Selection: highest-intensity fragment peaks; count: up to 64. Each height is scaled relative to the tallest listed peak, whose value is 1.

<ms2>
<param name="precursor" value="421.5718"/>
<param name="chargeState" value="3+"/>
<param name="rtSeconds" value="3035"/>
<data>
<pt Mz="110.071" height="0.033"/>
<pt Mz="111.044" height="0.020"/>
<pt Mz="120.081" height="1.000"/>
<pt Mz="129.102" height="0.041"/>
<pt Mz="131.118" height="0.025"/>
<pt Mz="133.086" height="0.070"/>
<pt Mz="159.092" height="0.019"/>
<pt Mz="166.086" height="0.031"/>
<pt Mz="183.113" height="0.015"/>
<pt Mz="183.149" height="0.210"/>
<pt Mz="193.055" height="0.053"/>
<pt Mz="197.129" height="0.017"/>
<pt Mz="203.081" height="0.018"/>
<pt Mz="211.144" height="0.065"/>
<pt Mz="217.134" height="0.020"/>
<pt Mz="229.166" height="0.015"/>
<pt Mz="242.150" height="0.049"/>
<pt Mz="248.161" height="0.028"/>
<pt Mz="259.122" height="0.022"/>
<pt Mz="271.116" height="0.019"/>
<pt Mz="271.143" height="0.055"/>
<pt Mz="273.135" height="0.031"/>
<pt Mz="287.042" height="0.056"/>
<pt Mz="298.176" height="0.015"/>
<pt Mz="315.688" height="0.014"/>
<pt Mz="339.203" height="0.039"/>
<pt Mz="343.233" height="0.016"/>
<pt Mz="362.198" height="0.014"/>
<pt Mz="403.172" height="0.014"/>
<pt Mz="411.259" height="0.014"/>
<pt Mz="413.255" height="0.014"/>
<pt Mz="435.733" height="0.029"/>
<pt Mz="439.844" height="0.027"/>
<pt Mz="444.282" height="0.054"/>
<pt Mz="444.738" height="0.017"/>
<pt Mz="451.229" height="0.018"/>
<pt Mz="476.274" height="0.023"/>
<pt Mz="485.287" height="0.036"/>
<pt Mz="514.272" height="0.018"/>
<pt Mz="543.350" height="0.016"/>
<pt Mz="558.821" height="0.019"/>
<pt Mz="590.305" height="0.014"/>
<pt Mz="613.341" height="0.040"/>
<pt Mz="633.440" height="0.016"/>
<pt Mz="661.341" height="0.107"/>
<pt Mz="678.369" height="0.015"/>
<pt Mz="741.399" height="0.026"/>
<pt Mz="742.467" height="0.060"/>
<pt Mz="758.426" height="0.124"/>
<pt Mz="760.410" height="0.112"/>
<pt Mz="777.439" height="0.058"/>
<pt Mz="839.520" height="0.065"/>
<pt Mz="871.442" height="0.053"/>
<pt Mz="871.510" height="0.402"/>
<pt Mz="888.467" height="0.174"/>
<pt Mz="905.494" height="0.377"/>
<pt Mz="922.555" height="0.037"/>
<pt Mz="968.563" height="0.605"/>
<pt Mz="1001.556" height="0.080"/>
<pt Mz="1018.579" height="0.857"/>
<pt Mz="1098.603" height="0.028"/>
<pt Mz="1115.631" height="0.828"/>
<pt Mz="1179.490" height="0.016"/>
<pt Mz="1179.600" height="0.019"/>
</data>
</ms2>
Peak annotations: 166.086 is y1 +F | 451.229 is y3 +RE | 678.369 is y5 +AR | 777.439 is y6 +V | 905.494 is y7 +Q | 1018.579 is y8 +L | 1115.631 is y9 +P | 590.305 is y4-17 | 661.341 is y5-17 | 760.410 is y6-17 | 888.467 is y7-17 | 444.738 is y7-17^2+ | 1001.556 is y8-17 | 1098.603 is y9-17 | 217.134 is a2 | 183.149 is internal-PL-28 | 211.144 is internal-PL | 242.150 is internal-LQ | 339.203 is internal-PLQ | 120.081 is imm F
Candidate peptides:
1. FPLQVARREF: 0.99
Modified residues: none | Calculated monoisotopic mass: 1261.6931 Da | Protein match: ATP synthase F(0) complex subunit C1, mitochondrial (ATP5MC1, P05496) | Protein positions: 45-54 | Protein's organism: Homo sapiens | Observed mass: 1261.694 Da

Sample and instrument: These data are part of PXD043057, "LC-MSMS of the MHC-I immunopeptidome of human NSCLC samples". Sample from Homo sapiens. Sample details: material: lung tumor tissue; clinical group: non-small cell lung carcinoma; extract: MHC class I immunoprecipitation (W6/32), eluted peptides. No protease was added before measurement. Acquisition was done on orbitrap.